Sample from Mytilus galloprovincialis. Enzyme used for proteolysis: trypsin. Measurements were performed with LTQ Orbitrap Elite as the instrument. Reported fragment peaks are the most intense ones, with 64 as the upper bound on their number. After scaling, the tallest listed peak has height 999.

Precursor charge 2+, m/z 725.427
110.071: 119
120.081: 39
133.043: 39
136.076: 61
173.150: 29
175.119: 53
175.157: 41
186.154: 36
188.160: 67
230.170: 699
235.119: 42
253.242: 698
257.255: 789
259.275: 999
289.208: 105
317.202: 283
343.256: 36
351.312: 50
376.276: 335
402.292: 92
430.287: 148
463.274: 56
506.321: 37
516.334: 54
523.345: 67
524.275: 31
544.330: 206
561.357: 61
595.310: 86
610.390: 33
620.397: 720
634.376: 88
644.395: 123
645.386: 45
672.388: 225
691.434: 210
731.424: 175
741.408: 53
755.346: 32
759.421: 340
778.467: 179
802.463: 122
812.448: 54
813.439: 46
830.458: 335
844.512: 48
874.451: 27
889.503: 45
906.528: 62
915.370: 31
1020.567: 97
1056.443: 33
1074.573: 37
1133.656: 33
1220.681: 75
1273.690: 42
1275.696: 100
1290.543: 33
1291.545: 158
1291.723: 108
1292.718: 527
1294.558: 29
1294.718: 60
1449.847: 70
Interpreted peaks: {"y(1)": 376.276, "y(2)": 523.345, "y(3)": 620.397, "y(4)": 691.434, "y(5)": 778.467, "y(6)": 906.528, "y(7)": 1020.567, "y(8)": 1133.656, "b(1)": 317.202, "b(2)": 430.287, "b(3)": 544.330, "b(4)": 672.388, "b(5)": 759.421, "b(6)": 830.458, "b(8)": 1074.573, "y(2)-17": 506.321, "y(6)-17": 889.503, "b(5)-18": 741.408, "b(6)-18": 812.448, "b(6)-17": 813.439, "a(1)": 289.208, "a(2)": 402.292, "a(3)": 516.334, "a(4)": 644.395, "a(5)": 731.424, "a(6)": 802.463, "p": 1449.847, "imm F": 120.081, "whole tag": 230.170}
Rank 1: [TMT6plex]-SLNQSAPFK[TMT6plex], very strong, 99%
Modified residues: a TMT 6/10/11-plex tag on the N-terminus and a TMT 6/10/11-plex tag on K9; Formula: C60[13C]8H110N14[15N]2O18; Explained intensity: 51%; Bond coverage: 8 of 8; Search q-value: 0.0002; Species: Mytilus galloprovincialis